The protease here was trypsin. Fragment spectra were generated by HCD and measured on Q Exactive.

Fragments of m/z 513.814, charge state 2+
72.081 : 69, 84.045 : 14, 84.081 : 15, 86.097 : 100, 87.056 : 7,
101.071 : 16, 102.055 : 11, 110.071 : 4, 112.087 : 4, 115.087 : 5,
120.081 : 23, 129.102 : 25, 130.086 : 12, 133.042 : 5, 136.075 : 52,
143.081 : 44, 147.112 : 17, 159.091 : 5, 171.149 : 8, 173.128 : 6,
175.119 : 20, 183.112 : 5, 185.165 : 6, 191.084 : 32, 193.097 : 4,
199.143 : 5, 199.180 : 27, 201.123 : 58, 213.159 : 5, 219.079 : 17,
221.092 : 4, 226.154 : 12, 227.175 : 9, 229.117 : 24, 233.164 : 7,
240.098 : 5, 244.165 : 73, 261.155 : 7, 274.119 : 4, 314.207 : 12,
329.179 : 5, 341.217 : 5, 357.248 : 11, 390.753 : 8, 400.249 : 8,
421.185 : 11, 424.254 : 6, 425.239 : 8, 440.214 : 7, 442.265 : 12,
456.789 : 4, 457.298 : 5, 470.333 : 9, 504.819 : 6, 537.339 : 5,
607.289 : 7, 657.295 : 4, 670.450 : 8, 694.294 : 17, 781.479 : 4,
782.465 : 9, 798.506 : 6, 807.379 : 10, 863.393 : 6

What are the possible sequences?
VEQTVLIPK (very strong, 99%)

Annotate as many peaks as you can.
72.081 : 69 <V immonium>, 84.045 : 14 <E-H2O immonium>, 84.081 : 15 <K-NH3 immonium>, 86.097 : 100 <L/I immonium>, 87.056 : 7 <?>,
101.071 : 16 <Q immonium>, 102.055 : 11 <E immonium>, 110.071 : 4 <?>, 112.087 : 4 <?>, 115.087 : 5 <?>,
120.081 : 23 <?>, 129.102 : 25 <y1-H2O>, 130.086 : 12 <y1-NH3>, 133.042 : 5 <?>, 136.075 : 52 <?>,
143.081 : 44 <?>, 147.112 : 17 <y1>, 159.091 : 5 <?>, 171.149 : 8 <?>, 173.128 : 6 <?>,
175.119 : 20 <?>, 183.112 : 5 <?>, 185.165 : 6 <internal-VL-CO>, 191.084 : 32 <?>, 193.097 : 4 <?>,
199.143 : 5 <?>, 199.180 : 27 <internal-LI-CO>, 201.123 : 58 <a2>, 213.159 : 5 <internal-VL>, 219.079 : 17 <?>,
221.092 : 4 <?>, 226.154 : 12 <y2-H2O>, 227.175 : 9 <internal-LI>, 229.117 : 24 <b2>, 233.164 : 7 <?>,
240.098 : 5 <?>, 244.165 : 73 <y2>, 261.155 : 7 <?>, 274.119 : 4 <?>, 314.207 : 12 <internal-TVL>,
329.179 : 5 <a3>, 341.217 : 5 <?>, 357.248 : 11 <y3>, 390.753 : 8 <y7-H2O^2+>, 400.249 : 8 <?>,
421.185 : 11 <?>, 424.254 : 6 <?>, 425.239 : 8 <?>, 440.214 : 7 <b4-H2O>, 442.265 : 12 <internal-QTVL>,
456.789 : 4 <?>, 457.298 : 5 <?>, 470.333 : 9 <y4>, 504.819 : 6 <?>, 537.339 : 5 <?>,
607.289 : 7 <?>, 657.295 : 4 <?>, 670.450 : 8 <y6>, 694.294 : 17 <?>, 781.479 : 4 <y7-NH3>,
782.465 : 9 <?>, 798.506 : 6 <y7>, 807.379 : 10 <?>, 863.393 : 6 <?>

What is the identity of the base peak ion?
Ion L/I immonium is the peak at m/z 86.097: the immonium ion of leucine or isoleucine.